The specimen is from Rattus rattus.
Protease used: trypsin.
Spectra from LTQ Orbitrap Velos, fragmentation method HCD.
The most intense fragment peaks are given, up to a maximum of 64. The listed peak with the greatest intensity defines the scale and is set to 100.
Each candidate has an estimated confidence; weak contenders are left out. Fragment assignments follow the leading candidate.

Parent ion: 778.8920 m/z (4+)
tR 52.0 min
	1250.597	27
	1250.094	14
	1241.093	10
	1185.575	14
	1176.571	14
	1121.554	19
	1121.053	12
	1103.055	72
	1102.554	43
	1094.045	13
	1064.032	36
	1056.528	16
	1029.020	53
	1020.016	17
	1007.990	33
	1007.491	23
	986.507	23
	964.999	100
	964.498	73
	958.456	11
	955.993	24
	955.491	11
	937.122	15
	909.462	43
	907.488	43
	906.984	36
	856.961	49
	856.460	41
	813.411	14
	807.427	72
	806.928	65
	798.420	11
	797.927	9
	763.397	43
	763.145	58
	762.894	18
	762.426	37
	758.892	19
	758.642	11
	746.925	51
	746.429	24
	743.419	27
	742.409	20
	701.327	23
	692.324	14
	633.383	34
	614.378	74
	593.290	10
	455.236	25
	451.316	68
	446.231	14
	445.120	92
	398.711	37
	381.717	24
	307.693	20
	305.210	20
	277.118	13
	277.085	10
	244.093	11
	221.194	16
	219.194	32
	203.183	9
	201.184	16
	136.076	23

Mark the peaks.
ion	m/z
y1	451.316
y2	614.378
y2++	307.693
y3	743.419
y5	986.507
y9++	742.409
y10++	806.928
y11++	856.460
y12++	906.984
y13++	964.498
y14++	1029.020
y15++	1102.554
b3	633.383
b4	762.426
b4++	381.717
b5	909.462
b5++	455.236
b6	1056.528
b7	1185.575
b7++	593.290
b9++	701.327
b14++	1007.491
b15++	1064.032
b16++	1121.053
b18++	1250.094
y10-H2O++	797.927
y10-NH3++	798.420
y13-H2O++	955.491
y13-NH3++	955.993
y14-H2O++	1020.016
y15-NH3++	1094.045
b5-H2O++	446.231
b9-H2O++	692.324
b17-H2O++	1176.571
b18-H2O++	1241.093
parent-CH4SO++++	762.894
internal NE	244.093
internal EM[Oxidation]	277.085
internal FE	277.118
immonium Y	136.076
whole tag	305.210
parent-CH4SO++++ iso1	763.145
parent-CH4SO++++ iso2	763.397
y10++ iso1	807.427
y11++ iso1	856.961
y12++ iso1	907.488
y13++ iso1	964.999
b14++ iso1	1007.990
y15++ iso1	1103.055
b16++ iso1	1121.554
b18++ iso1	1250.597

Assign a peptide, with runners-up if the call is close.
* [Acetyl]-ASK[iTRAQ8plex]EM[Oxidation]FEDTVEERVINEEYK[iTRAQ8plex] [confident, 99%]

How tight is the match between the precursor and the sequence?
From the calculated m/z, 778.8956, an error of -4.6 ppm follows.